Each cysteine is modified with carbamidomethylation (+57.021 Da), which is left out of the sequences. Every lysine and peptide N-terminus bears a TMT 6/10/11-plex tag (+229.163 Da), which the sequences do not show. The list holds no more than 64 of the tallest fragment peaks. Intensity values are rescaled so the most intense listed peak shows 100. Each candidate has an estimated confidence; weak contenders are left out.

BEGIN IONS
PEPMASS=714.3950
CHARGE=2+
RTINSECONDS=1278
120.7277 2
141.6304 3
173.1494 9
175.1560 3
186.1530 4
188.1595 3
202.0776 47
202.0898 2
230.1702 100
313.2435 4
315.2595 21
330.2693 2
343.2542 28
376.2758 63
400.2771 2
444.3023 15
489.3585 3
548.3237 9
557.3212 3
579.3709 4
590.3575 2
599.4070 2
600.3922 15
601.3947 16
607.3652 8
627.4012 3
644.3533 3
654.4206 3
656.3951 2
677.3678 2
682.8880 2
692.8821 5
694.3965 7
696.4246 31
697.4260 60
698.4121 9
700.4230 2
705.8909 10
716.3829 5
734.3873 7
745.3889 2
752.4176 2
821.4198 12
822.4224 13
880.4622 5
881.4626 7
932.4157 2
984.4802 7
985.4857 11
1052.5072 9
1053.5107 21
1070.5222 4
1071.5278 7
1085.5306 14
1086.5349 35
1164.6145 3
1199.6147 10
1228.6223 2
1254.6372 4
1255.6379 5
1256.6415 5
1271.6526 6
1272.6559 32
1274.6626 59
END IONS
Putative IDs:
#1 ITYSGEGDK - very strong, 99%
PTMs: only the fixed ones
Molecular formula: C57[13C]8H104N12[15N]2O21
Monoisotopic mass: 1426.7710 Da
Precursor mass error: +3.1 ppm
Cleavages seen: 7 of 8
Protein: Polyketide cyclase / dehydrase and lipid transport (AOB46_20560, A0A0N0IU83)
Residues: 70-78
Observed mass: 1426.775 Da
Identified fragments:
230.1702,cleaved tag
315.2595,a1
343.2542,b1
376.2758,y1
444.3023,b2
548.3237,y3
579.3709,a3
607.3652,b3
677.3678,y4
694.3965,b4
716.3829,y5-H2O
734.3873,y5
821.4198,y6
880.4622,b6
984.4802,y7
1052.5072,b8
1085.5306,y8

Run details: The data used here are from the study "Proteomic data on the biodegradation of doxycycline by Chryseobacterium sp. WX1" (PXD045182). The sample analysed here came from Chryseobacterium sp. P567. Sample conditions: strain: WX1; material: cells; time: 24 h; medium: doxycycline degradation medium. The enzyme used for digestion was trypsin. The instrument was Orbitrap Exploris 480, and the fragmentation method was HCD.